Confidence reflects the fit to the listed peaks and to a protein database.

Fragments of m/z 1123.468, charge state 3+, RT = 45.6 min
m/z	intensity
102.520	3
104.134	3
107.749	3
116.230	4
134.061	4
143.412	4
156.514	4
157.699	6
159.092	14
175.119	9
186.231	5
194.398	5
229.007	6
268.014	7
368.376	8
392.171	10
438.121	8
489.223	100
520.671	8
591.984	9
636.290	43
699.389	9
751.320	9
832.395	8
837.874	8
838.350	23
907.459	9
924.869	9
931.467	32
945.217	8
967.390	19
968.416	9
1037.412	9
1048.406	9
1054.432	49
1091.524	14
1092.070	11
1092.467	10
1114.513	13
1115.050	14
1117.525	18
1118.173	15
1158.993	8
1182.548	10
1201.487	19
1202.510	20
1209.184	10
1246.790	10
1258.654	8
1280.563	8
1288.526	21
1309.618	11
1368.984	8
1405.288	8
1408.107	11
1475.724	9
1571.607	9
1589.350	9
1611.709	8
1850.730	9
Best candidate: MTWLDKGVWTQEDENSC[Carbamidomethyl]SFSESDFPGC[Carbamidomethyl]R (probable, 90%)
PTMs: carbamidomethylation on C17 and carbamidomethylation on C27 | Intensity explained: 48% | Bonds covered: 12 of 27 | Precursor neutral mass: 3367.382 Da
Peaks accounted for: y4 = 489.223, y9 = 1054.432, y5 = 636.290, b8 = 931.467, y7 = 838.350, y11 = 1288.526, y10 = 1201.487, y8 = 967.390, Imm-W = 159.092, y3 = 392.171, y6 = 751.320, y9-NH3 = 1037.412, y1 = 175.119, b7 = 832.395

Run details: Recorded for this sample: run type: standard. Spectra were acquired by HCD fragmentation. The peptides are synthetic standards.